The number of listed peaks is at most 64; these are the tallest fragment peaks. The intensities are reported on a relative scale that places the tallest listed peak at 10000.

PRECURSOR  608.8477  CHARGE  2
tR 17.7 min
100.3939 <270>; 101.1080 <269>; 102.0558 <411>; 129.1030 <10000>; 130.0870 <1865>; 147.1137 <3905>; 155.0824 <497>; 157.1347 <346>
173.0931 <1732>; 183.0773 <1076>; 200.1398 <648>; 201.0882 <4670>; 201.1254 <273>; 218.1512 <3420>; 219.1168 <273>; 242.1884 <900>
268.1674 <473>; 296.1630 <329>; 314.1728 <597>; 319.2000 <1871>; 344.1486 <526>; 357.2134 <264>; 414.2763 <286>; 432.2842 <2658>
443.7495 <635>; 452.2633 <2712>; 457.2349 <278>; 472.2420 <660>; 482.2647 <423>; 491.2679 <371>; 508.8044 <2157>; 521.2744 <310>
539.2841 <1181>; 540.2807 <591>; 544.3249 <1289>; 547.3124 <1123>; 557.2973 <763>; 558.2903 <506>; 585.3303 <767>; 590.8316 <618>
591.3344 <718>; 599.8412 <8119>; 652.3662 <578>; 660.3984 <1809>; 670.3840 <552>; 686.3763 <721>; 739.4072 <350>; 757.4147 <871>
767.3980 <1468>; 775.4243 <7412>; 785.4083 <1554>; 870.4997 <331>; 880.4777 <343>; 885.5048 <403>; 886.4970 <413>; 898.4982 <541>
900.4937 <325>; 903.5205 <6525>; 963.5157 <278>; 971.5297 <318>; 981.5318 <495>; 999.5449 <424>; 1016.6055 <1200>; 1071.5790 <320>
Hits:
1) EAIKDIDLTAK, secure, 99%
Mods: none
Elemental formula: C53H93N13O19
Theoretical neutral mass: 1215.6711 Da
Precursor mass error: +8.0 ppm
Matched intensity: 91%
Backbone bonds with an ion: 10 of 10
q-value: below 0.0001
Source protein: Large ribosomal subunit protein uL1 (rplA, A0A4P6HIM8)
Position in protein: 10-20
Measured neutral mass: 1215.681 Da
Order not fixed by the main ion series: none
Peak assignments: 147.1137 y1; 218.1512 y2; 319.2000 y3; 432.2842 y4; 547.3124 y5; 660.3984 y6; 775.4243 y7; 903.5205 y8; 452.2633 y8++; 1016.6055 y9; 508.8044 y9++; 544.3249 y10++; 201.0882 b2; 314.1728 b3; 557.2973 b5; 670.3840 b6; 785.4083 b7; 898.4982 b8; 999.5449 b9; 129.1030 y1-H2O; 130.0870 y1-NH3; 200.1398 y2-H2O; 201.1254 y2-NH3; 414.2763 y4-H2O; 757.4147 y7-H2O; 885.5048 y8-H2O; 886.4970 y8-NH3; 443.7495 y8-NH3++; 183.0773 b2-H2O; 296.1630 b3-H2O; 539.2841 b5-H2O; 652.3662 b6-H2O; 767.3980 b7-H2O; 880.4777 b8-H2O; 981.5318 b9-H2O; 491.2679 b9-H2O++; 102.0558 a1; 173.0931 a2; 870.4997 a8; 599.8412 precursor-H2O++; 242.1884 internal IK; 344.1486 internal DID; 357.2134 internal IKD; 457.2349 internal DIDL; 472.2420 internal KDID; 101.1080 K immonium

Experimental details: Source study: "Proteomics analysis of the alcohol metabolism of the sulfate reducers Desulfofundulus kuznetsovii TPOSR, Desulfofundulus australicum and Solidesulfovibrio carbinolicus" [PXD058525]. The sample: material: cells; genotype: wild type; treatment: electron donor: ethanol; dose: 20 mM; medium: sulfate basal medium with cobalt and vitamin B12; time: mid-exponential phase. Proteins were proteolysed with trypsin. Spectra were recorded on Orbitrap Exploris 480 using HCD fragmentation.